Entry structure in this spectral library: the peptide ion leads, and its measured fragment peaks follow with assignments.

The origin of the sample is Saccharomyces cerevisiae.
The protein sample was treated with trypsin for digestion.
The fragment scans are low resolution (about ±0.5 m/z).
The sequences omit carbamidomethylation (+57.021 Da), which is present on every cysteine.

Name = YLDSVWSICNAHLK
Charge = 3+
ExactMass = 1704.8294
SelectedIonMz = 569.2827
mz[201.0]=142; mz[201.2]=197
mz[216.2]=200; mz[223.2]=327
mz[244.2]=208; mz[272.2]=150
mz[275.1]=172; mz[277.2]=171 "b2"
mz[284.2]=164; mz[286.2]=172
mz[288.2]=141; mz[351.2]=153
mz[357.3]=169; mz[367.7]=292
mz[370.3]=139; mz[373.2]=165
mz[390.2]=183; mz[397.3]=209
mz[397.3]=292 "y3"; mz[398.3]=160
mz[399.3]=151; mz[409.3]=239
mz[423.2]=151; mz[428.3]=179 "y7^2"
mz[428.8]=150; mz[434.2]=151
mz[437.3]=183; mz[438.2]=208
mz[460.3]=607; mz[475.7]=155
mz[488.3]=292; mz[520.9]=178
mz[522.3]=267; mz[525.8]=186
mz[531.3]=155; mz[533.3]=139
mz[535.0]=232; mz[537.3]=165
mz[542.3]=262; mz[547.8]=183
mz[557.3]=178; mz[557.3]=167
mz[561.3]=176; mz[561.8]=209
mz[564.8]=199 "y9^2"; mz[565.7]=202
mz[565.8]=237; mz[574.3]=239
mz[575.3]=208; mz[578.3]=405 "b5"
mz[579.2]=139 "b5+i"; mz[582.4]=153 "y5"
mz[596.3]=308; mz[596.8]=199
mz[597.3]=171; mz[599.3]=146
mz[601.4]=141; mz[614.4]=144 "y10^2"
mz[629.3]=141; mz[630.3]=209
mz[631.3]=209; mz[647.9]=227
mz[657.9]=160 "y11^2"; mz[661.4]=146
mz[683.3]=245; mz[688.4]=176
mz[691.9]=150; mz[694.4]=146
mz[709.4]=142; mz[715.4]=572 "y12^2"
mz[715.9]=146; mz[716.4]=150
mz[716.9]=202; mz[724.4]=223
mz[730.9]=285; mz[739.4]=674
mz[739.9]=828; mz[740.4]=399
mz[742.4]=899 "y6"; mz[743.4]=426 "y6+i"
mz[743.4]=262; mz[747.4]=142
mz[766.4]=157; mz[772.4]=287
mz[772.9]=266; mz[796.4]=148
mz[819.5]=146; mz[848.8]=178
mz[852.4]=162; mz[855.5]=353 "y7"
mz[855.5]=151; mz[856.5]=514
mz[910.5]=144; mz[936.5]=324
mz[937.5]=215; mz[942.5]=999 "y8"
mz[943.5]=341 "y8+i"; mz[944.5]=146
mz[1025.6]=151; mz[1128.6]=353 "y9"
Probability: 99%

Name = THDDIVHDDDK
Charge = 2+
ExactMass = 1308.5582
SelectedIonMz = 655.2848
mz[194.2]=65; mz[235.1]=55
mz[239.2]=380 "b2"; mz[262.2]=360 "y2"
mz[296.2]=61; mz[306.2]=63
mz[336.2]=62 "b3-H2O"; mz[354.2]=370 "b3"
mz[368.2]=88; mz[369.2]=61
mz[372.3]=91; mz[373.3]=121
mz[377.2]=116 "y3"; mz[393.2]=100
mz[438.2]=78; mz[467.3]=63
mz[468.2]=108; mz[469.2]=667 "b4"
mz[470.8]=72; mz[474.2]=57 "y4-H2O"
mz[481.2]=63; mz[483.2]=189
mz[489.3]=93; mz[492.2]=661 "y4"
mz[501.2]=56; mz[510.3]=59
mz[514.3]=96; mz[531.8]=147
mz[552.3]=55; mz[554.3]=231 "a5"
mz[565.3]=66; mz[574.3]=68
mz[580.3]=139; mz[581.3]=66
mz[582.3]=170; mz[582.3]=405
mz[582.3]=469 "b5"; mz[582.8]=244
mz[583.3]=108; mz[583.8]=56
mz[586.8]=63; mz[591.8]=69
mz[591.8]=55; mz[594.3]=80
mz[597.9]=74; mz[600.3]=56
mz[603.3]=176; mz[603.8]=69
mz[604.8]=844 "y10^2"; mz[605.3]=369
mz[605.8]=61; mz[609.3]=108
mz[610.3]=101; mz[610.8]=63
mz[612.3]=70 "y5-NH3"; mz[617.8]=82
mz[620.3]=73; mz[624.3]=60
mz[625.4]=59; mz[628.8]=130
mz[629.3]=561 "y5"; mz[629.8]=65
mz[630.3]=396; mz[633.8]=77
mz[635.4]=65; mz[637.8]=97
mz[637.8]=200; mz[637.8]=74
mz[646.3]=999 "precursor-H2O^2"; mz[646.4]=272
mz[646.4]=81; mz[646.8]=121
mz[646.9]=149; mz[647.3]=86
mz[647.3]=81; mz[647.8]=83
mz[657.3]=65; mz[681.4]=563 "b6"
mz[682.4]=75 "b6+i"; mz[682.4]=92
mz[695.3]=102; mz[708.4]=97
mz[710.3]=74 "y6-H2O"; mz[719.4]=59
mz[720.3]=63; mz[728.4]=427 "y6"
mz[729.4]=234 "y6+i"; mz[841.4]=218 "y7"
mz[842.4]=78 "y7+i"; mz[933.5]=117 "b8"
mz[937.4]=71; mz[938.4]=117 "y8-H2O"
mz[956.5]=286 "y8"; mz[1048.5]=163 "b9"
mz[1049.5]=95 "b9+i"; mz[1050.5]=74
mz[1053.5]=112 "y9-H2O"; mz[1071.5]=299 "y9"
mz[1072.5]=381; mz[1073.5]=57
Probability: 99%

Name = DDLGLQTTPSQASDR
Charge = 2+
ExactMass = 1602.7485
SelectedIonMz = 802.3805
mz[230.2]=59; mz[277.2]=54
mz[314.2]=96; mz[340.2]=64
mz[355.2]=49; mz[357.2]=54
mz[358.2]=53; mz[367.3]=58
mz[383.2]=56 "b4-H2O"; mz[399.2]=44
mz[401.2]=54; mz[401.2]=660 "b4"
mz[402.2]=70 "b4+i"; mz[414.1]=50
mz[417.1]=44; mz[441.2]=45
mz[448.3]=210 "y4"; mz[461.4]=48
mz[486.3]=94 "a5"; mz[501.3]=44
mz[503.2]=44; mz[514.3]=73
mz[514.3]=375 "b5"; mz[515.3]=131 "b5+i"
mz[516.3]=53; mz[521.2]=58
mz[529.3]=89; mz[531.3]=83
mz[532.1]=98; mz[537.3]=58
mz[560.2]=103; mz[576.3]=51 "y5"
mz[578.2]=44; mz[584.4]=55
mz[585.3]=54; mz[591.3]=44
mz[608.3]=50; mz[614.3]=60 "a6"
mz[623.4]=51; mz[631.4]=62
mz[640.4]=69; mz[642.3]=191 "b6"
mz[643.4]=76 "b6+i"; mz[653.8]=54
mz[655.8]=46; mz[663.3]=47 "y6"
mz[668.4]=59; mz[671.3]=91
mz[671.8]=50; mz[675.8]=50
mz[683.4]=54; mz[687.3]=157 "y13^2"
mz[687.8]=52; mz[689.8]=55
mz[709.8]=51; mz[714.3]=51
mz[716.4]=58; mz[725.4]=53 "b7-H2O"
mz[734.9]=59; mz[736.4]=54
mz[737.8]=46; mz[740.9]=49
mz[743.4]=101 "b7"; mz[744.4]=61 "b7+i"
mz[748.9]=55; mz[760.4]=999 "y7"
mz[761.4]=255 "y7+i"; mz[762.4]=79
mz[764.8]=94; mz[769.4]=46
mz[783.4]=57; mz[784.4]=174
mz[784.9]=76; mz[785.4]=61
mz[793.4]=85; mz[793.4]=116 "precursor-H2O^2"
mz[793.9]=97; mz[793.9]=159
mz[794.4]=47; mz[795.4]=50
mz[795.9]=67; mz[799.4]=60
mz[804.4]=119; mz[804.4]=44
mz[808.4]=62; mz[826.4]=83 "b8-H2O"
mz[844.4]=296 "b8"; mz[861.4]=131 "y8"
mz[881.4]=76; mz[962.5]=176 "y9"
mz[963.5]=64 "y9+i"; mz[1015.5]=50
mz[1020.5]=50; mz[1026.6]=58
mz[1075.6]=52; mz[1083.5]=51
mz[1090.5]=132 "y10"; mz[1091.6]=150
mz[1146.6]=48; mz[1261.7]=67
Probability: 99%

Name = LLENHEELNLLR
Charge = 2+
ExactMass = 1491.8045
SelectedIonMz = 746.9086
mz[217.1]=168; mz[224.2]=78
mz[228.2]=89; mz[239.2]=106
mz[356.3]=146 "b3"; mz[382.2]=200
mz[392.2]=89; mz[448.2]=100
mz[470.3]=125 "b4"; mz[470.3]=102
mz[481.3]=79; mz[493.2]=60
mz[494.3]=112; mz[512.3]=564 "y8^2"
mz[512.8]=97; mz[515.4]=153 "y4"
mz[515.4]=84; mz[519.3]=138
mz[521.1]=121; mz[538.3]=86
mz[540.3]=64; mz[543.3]=96
mz[552.8]=123; mz[560.8]=92
mz[561.3]=100; mz[562.4]=81
mz[564.4]=97; mz[569.3]=245 "y9^2"
mz[569.8]=90; mz[579.4]=190 "a5"
mz[580.4]=236; mz[581.3]=99
mz[581.4]=63; mz[589.8]=141
mz[595.3]=83; mz[602.3]=90
mz[603.3]=80; mz[607.4]=216 "b5"
mz[616.8]=97; mz[624.9]=190
mz[625.4]=534; mz[625.4]=106
mz[625.9]=121; mz[628.5]=289 "y5"
mz[629.5]=172; mz[633.9]=614 "y10^2"
mz[634.4]=79; mz[634.4]=338
mz[634.8]=120; mz[635.1]=62
mz[635.4]=81; mz[638.9]=73
mz[639.4]=118; mz[672.9]=79
mz[681.9]=113; mz[682.4]=143
mz[690.4]=155; mz[690.4]=313 "y11^2"
mz[690.9]=268; mz[691.4]=85
mz[691.4]=94; mz[694.4]=59
mz[696.4]=238; mz[702.5]=60
mz[703.3]=70; mz[719.3]=113 "b6-NH3"
mz[726.2]=85; mz[726.9]=75
mz[727.3]=133; mz[729.4]=67
mz[729.9]=89; mz[736.4]=90 "b6"
mz[737.1]=72; mz[737.4]=102
mz[737.9]=441 "precursor-H2O^2"; mz[738.2]=64
mz[738.3]=65; mz[738.4]=999
mz[738.9]=366; mz[739.5]=88
mz[740.4]=94 "y6-NH3"; mz[741.5]=64
mz[744.5]=88; mz[750.3]=102
mz[750.7]=67; mz[757.5]=70
mz[757.5]=670 "y6"; mz[758.5]=239 "y6+i"
mz[759.5]=63; mz[838.4]=78
mz[849.4]=63; mz[865.4]=331 "b7"
mz[868.5]=73 "y7-H2O"; mz[886.5]=517 "y7"
mz[887.5]=146 "y7+i"; mz[923.1]=86
mz[979.5]=109; mz[1006.6]=68 "y8-NH3"
mz[1023.6]=175 "y8"; mz[1305.6]=65
Probability: 99%